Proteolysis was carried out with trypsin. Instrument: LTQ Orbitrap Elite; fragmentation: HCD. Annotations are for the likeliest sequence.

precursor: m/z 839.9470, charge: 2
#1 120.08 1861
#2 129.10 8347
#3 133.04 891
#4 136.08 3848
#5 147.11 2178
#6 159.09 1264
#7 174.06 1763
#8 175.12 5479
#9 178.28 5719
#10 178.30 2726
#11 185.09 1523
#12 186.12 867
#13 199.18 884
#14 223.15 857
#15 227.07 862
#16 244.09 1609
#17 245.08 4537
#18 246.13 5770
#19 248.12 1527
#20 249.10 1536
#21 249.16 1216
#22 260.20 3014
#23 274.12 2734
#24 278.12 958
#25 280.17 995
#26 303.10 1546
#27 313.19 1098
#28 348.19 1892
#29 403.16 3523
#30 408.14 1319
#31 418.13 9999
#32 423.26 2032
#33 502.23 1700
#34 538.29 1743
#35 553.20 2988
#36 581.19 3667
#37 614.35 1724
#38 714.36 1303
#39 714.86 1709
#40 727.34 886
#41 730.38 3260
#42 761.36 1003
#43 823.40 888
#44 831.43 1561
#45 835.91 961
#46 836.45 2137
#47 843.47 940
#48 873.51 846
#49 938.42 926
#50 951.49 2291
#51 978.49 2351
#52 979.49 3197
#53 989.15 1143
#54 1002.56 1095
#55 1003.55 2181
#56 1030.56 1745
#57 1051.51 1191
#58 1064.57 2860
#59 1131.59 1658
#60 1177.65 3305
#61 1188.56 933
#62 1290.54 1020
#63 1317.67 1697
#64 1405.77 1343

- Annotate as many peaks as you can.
  y1 +R: 175.12
y6: 836.45
y7 +D: 951.49
y8 +I: 1064.57
y9 +L: 1177.65
y11 +EV: 1405.77
b2 +C(+57.02)I: 274.12
b3 +E: 403.16
b4 +V: 502.23
a1: 133.04
a2: 246.13
p-NH3++: 831.43
Imm-Y: 136.08

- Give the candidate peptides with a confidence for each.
  C(+57.02)IEVLIDKQYIER (almost certain)

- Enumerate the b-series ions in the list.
  b2, b3 and b4.

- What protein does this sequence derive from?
  Cullin-2 (Cul2, Q9D4H8), residues 721 to 733.

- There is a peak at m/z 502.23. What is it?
  The peak at m/z 502.23 comes from b4, that is, the first 4 residues (CIEV), charge 1+.